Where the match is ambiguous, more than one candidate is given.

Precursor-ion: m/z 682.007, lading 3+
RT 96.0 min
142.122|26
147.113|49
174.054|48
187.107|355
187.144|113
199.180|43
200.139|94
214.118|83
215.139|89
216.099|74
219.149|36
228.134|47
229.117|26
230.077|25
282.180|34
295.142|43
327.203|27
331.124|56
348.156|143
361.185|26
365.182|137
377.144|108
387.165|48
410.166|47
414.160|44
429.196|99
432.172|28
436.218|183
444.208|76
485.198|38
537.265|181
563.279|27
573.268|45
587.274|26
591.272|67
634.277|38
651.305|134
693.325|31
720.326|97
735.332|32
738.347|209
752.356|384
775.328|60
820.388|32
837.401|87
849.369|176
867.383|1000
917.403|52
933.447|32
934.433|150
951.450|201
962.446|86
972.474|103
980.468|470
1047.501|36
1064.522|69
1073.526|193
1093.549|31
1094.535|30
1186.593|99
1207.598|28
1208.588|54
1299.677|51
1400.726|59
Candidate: LTNDFFVNLLDTNTAW[Dioxidation]K
Match confidence: probable
Mods: dioxidation on W16; Molecular formula: C93H138N22O30; Calculated mass: 2042.9949 Da; Bond coverage: 14 of 16; Protein match: Catalase-peroxidase (katG, A0A8S8ZXI8); Protein positions: 617-633; Taxon: Sordaria macrospora; Neutral mass: 2042.999 Da
Peaks accounted for: 147.113: y1 | 187.144: a2 | 200.139: int. NL-CO | 214.118: int. VN | 215.139: b2 | 216.099: int. TN | 228.134: int. NL | 229.117: int. LD | 230.077: int. ND | 295.142: int. FF | 327.203: int. VNL | 331.124: int. TND | 348.156: y2-NH3 | 361.185: int. FVN | 365.182: y2 | 377.144: int. NDF | 432.172: int. DTNT | 436.218: y3 | 444.208: b4 | 537.265: y4 | 563.279: a5 | 573.268: b5-H2O | 591.272: b5 | 634.277: y5-NH3 | 651.305: y5 | 720.326: b6-H2O | 735.332: y6-NH3 | 738.347: b6 | 752.356: y6 | 820.388: b7-NH3 | 837.401: b7 | 849.369: y7-H2O | 867.383: y7 | 933.447: b8-H2O | 934.433: b8-NH3 | 951.450: b8 | 962.446: y8-H2O | 980.468: y8 | 1047.501: b9-NH3 | 1064.522: b9 | 1093.549: y9 | 1207.598: y10

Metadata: The biological source of the sample is Sordaria macrospora. Sample conditions: strain: R19027 (wild type); genotype: wild type; genome: PRJNA391581; material: mycelium; time: 7 days; medium: BMM liquid medium; method: trypsin digestion, pH 8. Digestion: trypsin.